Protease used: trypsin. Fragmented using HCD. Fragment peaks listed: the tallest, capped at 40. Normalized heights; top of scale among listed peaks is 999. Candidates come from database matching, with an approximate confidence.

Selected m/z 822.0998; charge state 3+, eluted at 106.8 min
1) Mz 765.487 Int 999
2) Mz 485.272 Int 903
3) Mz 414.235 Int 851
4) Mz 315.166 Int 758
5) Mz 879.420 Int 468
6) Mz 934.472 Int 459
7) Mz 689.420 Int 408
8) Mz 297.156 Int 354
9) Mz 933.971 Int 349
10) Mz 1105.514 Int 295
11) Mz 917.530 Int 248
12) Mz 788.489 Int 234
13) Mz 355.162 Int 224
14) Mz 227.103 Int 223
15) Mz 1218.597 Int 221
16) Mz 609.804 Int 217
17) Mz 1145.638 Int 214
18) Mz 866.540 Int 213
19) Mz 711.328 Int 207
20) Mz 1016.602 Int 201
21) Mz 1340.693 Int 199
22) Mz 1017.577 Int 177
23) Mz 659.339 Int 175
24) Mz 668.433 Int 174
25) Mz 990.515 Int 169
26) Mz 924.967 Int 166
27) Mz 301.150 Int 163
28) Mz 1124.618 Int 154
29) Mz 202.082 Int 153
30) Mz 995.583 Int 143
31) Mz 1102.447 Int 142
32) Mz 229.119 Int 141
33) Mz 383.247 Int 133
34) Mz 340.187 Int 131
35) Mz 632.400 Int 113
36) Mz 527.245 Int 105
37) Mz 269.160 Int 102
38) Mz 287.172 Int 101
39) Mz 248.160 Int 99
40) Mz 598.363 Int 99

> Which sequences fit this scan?
(carb)-ASLVALPEQTASEEETPPPLLTK - 99%

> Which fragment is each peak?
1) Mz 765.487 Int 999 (y7)
2) Mz 485.272 Int 903 (b5)
3) Mz 414.235 Int 851 (b4)
4) Mz 315.166 Int 758 (b3)
5) Mz 879.420 Int 468 (?)
6) Mz 934.472 Int 459 (y17²⁺ 13C)
7) Mz 689.420 Int 408 (?)
8) Mz 297.156 Int 354 (b3-H2O)
9) Mz 933.971 Int 349 (y17²⁺)
10) Mz 1105.514 Int 295 (?)
11) Mz 917.530 Int 248 (?)
12) Mz 788.489 Int 234 (?)
13) Mz 355.162 Int 224 (int(PEQ))
14) Mz 227.103 Int 223 (int(PE))
15) Mz 1218.597 Int 221 (?)
16) Mz 609.804 Int 217 (?)
17) Mz 1145.638 Int 214 (?)
18) Mz 866.540 Int 213 (y8)
19) Mz 711.328 Int 207 (?)
20) Mz 1016.602 Int 201 (?)
21) Mz 1340.693 Int 199 (?)
22) Mz 1017.577 Int 177 (?)
23) Mz 659.339 Int 175 (?)
24) Mz 668.433 Int 174 (y6)
25) Mz 990.515 Int 169 (y18²⁺)
26) Mz 924.967 Int 166 (y17-H2O²⁺)
27) Mz 301.150 Int 163 (int(QTA))
28) Mz 1124.618 Int 154 (y10)
29) Mz 202.082 Int 153 (b2)
30) Mz 995.583 Int 143 (y9)
31) Mz 1102.447 Int 142 (?)
32) Mz 229.119 Int 141 (?)
33) Mz 383.247 Int 133 (y7²⁺)
34) Mz 340.187 Int 131 (int(LPE))
35) Mz 632.400 Int 113 (?)
36) Mz 527.245 Int 105 (int(PEQTA))
37) Mz 269.160 Int 102 (?)
38) Mz 287.172 Int 101 (a3)
39) Mz 248.160 Int 99 (y2)
40) Mz 598.363 Int 99 (?)

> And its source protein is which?
Apoptotic chromatin condensation inducer in the nucleus (ACIN1, Q9UKV3), residues 399 to 421.